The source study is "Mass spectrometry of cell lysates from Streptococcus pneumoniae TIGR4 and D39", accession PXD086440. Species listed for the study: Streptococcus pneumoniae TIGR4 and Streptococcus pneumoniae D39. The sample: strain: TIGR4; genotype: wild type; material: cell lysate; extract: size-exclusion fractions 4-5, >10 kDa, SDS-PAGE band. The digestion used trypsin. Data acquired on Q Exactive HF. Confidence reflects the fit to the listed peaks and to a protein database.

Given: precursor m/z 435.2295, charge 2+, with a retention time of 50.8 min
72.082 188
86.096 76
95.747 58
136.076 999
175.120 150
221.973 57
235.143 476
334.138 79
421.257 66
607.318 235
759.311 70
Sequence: YVGEFVR
Estimated probability: 95%
Runners-up: none
Mods: none
Chemical formula: C41H60N10O11
Explained intensity: 89%
Bonds covered: 3 of 6
Neutral mass: 868.444 Da
Peak assignments:
72.082: Imm-V
136.076: Imm-Y
175.120: y1
235.143: a2
334.138: internal GEF
421.257: y3
607.318: y5